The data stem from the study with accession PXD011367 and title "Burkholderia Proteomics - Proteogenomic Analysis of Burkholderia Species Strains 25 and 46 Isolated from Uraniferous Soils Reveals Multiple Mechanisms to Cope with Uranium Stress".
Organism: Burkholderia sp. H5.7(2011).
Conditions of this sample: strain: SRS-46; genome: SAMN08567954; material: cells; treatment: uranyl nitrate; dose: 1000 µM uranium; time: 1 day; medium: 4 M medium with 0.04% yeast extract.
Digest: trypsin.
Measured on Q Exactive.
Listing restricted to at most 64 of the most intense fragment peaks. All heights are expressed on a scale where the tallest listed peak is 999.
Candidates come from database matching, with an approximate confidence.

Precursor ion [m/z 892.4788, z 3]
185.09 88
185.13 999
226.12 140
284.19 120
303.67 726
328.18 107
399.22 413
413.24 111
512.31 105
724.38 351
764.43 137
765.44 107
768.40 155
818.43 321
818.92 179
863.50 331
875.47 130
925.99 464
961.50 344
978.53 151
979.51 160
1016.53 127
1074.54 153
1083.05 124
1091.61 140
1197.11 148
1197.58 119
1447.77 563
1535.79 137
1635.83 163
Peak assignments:
int SP	185.09
b2	185.13
int PQ	226.12
b3	284.19
int LVD	328.18
b4	399.22
b5	512.31
y12++	724.38
y6	764.43
y14++	818.43
y7	863.50
y8-NH3	961.50
y8	978.53
y18-NH3++	1016.53
y9	1091.61
y12	1447.77
y14	1635.83
Candidates:
1. ALVDLDQATLTSPQMLDVFNTVRK - very likely
PTMs: none
Formula: C117H195N31O38S
Precursor mass error: +5.4 ppm
Bond coverage: 10 of 23
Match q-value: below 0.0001
Observed mass: 2674.415 Da